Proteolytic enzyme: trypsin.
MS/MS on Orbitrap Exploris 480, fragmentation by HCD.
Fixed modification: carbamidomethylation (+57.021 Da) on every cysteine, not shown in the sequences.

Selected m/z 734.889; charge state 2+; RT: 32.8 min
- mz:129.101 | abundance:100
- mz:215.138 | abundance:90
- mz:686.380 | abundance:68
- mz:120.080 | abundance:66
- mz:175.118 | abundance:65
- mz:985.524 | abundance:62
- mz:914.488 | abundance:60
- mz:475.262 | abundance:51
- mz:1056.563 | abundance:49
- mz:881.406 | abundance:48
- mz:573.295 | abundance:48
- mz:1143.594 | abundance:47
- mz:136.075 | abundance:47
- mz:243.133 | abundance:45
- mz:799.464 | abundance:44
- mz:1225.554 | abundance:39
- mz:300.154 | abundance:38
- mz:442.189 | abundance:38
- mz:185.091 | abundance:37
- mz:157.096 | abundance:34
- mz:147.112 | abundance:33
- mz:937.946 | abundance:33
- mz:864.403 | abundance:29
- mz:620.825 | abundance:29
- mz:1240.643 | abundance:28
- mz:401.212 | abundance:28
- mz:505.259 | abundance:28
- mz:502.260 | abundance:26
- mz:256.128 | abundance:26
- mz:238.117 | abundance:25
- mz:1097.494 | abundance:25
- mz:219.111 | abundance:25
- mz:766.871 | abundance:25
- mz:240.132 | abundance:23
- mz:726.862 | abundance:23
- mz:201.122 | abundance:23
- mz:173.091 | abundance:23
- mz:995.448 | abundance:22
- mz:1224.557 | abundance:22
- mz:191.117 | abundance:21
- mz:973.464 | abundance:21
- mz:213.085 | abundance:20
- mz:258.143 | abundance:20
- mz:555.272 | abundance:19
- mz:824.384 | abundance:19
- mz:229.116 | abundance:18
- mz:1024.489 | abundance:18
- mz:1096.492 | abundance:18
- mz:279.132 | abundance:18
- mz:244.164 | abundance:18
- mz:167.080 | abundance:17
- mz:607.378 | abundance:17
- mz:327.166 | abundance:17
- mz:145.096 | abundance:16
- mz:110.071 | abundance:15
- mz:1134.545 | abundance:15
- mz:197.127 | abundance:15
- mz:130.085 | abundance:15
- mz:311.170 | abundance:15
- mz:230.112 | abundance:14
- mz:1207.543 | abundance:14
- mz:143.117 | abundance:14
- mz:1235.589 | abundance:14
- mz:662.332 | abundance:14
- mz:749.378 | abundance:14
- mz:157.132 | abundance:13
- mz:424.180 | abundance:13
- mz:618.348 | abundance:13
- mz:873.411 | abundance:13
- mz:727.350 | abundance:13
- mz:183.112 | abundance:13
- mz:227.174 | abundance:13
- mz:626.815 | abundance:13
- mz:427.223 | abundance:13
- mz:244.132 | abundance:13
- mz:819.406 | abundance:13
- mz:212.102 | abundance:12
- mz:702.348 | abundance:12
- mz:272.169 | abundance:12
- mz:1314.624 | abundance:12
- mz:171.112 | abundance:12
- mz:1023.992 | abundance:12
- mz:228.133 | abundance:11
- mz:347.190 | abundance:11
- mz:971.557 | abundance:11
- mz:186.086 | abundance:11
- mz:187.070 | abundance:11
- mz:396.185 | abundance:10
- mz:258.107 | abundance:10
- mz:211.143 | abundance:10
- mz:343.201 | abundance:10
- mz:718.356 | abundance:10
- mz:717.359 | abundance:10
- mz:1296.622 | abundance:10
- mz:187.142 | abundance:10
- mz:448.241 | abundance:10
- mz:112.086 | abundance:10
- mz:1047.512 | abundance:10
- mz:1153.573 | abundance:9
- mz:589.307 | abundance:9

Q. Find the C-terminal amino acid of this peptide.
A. Arginine, i.e. R.

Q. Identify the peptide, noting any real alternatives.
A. LDPSAADIIATPER
P(correct): 99%

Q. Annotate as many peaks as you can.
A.
686.380  y(6)
175.118  y(1)
985.524  y(9)
914.488  y(8)
1056.563  y(10)
573.295  y(5)
1143.594  y(11)
799.464  y(7)
300.154  internal ADI
442.189  internal PSAAD
620.825  y(12)^2
1240.643  y(12)
401.212  y(3)
502.260  y(4)
256.128  internal PSA
238.117  internal PSA-H2O
201.122  a(2)
555.272  b(6)
229.116  b(2)
327.166  internal PSAA
230.112  internal SAA
212.102  internal SAA-H2O
258.107  internal AAD
112.086  immonium R-NH3

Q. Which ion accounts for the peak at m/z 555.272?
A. The peak at m/z 555.272 belongs to b(6), i.e. the first 6 residues (LDPSAA), charge 1+.